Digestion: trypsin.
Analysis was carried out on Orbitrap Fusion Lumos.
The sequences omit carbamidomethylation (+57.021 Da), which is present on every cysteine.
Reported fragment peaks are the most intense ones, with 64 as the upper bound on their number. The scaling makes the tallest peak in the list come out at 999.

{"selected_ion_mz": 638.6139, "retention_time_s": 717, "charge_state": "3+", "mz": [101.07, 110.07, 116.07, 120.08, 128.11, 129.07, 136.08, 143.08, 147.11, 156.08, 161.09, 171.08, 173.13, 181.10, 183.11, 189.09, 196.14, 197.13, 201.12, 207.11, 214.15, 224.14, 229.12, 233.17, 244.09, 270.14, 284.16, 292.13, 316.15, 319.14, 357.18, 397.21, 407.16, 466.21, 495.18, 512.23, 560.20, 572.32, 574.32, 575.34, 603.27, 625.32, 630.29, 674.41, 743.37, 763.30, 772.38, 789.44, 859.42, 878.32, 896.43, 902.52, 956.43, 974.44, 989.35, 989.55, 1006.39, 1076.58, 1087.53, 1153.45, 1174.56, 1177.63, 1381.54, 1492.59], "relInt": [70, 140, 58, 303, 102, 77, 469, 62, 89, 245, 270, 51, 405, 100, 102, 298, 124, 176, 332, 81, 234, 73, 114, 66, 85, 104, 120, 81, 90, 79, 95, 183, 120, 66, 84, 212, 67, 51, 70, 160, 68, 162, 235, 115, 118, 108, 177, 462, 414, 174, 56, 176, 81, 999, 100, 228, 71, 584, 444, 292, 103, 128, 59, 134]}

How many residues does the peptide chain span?
14 residues.

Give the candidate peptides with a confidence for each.
QIYQDLFQDCHFYH
Chance of being right: 99%
Close rivals: none in contention

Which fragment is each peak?
y1 +H at 156.08 | y2 +Y at 319.14 | y3 +F at 466.21 | y4 +H at 603.27 | y5 +C at 763.30 | y6 +D at 878.32 | y7 +Q at 1006.39 | y8 +F at 1153.45 | y10 +DL at 1381.54 | y7-17 at 989.35 | y7-17^2 at 495.18 | y11-17 at 1492.59 | b2-18 at 224.14 | b5-18 at 630.29 | b6-18 at 743.37 | a1 at 101.07 | a2 at 214.15 | int. QDL at 357.18 | int. YQD at 407.16 | int. DCHF at 560.20 | imm H at 110.07 | imm F at 120.08 | imm Y at 136.08